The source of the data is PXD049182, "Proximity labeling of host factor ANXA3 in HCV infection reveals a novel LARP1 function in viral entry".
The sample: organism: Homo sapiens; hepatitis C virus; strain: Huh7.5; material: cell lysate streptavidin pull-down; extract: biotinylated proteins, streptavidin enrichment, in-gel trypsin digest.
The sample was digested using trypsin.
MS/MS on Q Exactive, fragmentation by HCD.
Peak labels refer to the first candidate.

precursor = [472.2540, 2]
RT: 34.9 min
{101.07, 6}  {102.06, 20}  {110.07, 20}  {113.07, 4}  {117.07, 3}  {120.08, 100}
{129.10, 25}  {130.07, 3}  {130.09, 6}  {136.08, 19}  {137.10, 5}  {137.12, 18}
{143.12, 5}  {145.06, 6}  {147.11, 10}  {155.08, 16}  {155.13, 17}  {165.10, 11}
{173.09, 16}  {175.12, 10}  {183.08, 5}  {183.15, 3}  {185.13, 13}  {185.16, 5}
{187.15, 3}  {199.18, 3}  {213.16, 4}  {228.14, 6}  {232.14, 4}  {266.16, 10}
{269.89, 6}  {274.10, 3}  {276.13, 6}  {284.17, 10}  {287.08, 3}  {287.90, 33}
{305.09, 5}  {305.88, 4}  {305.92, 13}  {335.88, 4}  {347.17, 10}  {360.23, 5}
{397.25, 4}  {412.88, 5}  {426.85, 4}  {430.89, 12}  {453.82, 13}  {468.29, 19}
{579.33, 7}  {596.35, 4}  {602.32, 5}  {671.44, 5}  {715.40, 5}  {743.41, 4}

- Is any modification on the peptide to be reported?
  Yes, the peptide has a heavy SILAC label on K8.

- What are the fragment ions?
  101.07 = Imm-Q, 102.06 = a1, 120.08 = Imm-F, 137.12 = y1-H2O, 155.13 = y1, 173.09 = a2, 183.08 = b2-H2O, 266.16 = y2-H2O, 284.17 = y2, 347.17 = int(AFQ), 397.25 = y3, 468.29 = y4, 579.33 = y5-NH3, 596.35 = y5, 743.41 = y6

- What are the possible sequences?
  #1 EAFQALEK(+8) (99%)

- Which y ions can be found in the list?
  y1, y2, y3, y4, y5 and y6.

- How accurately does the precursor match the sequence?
  Error in ppm: +3.4 (calculated m/z 472.2524).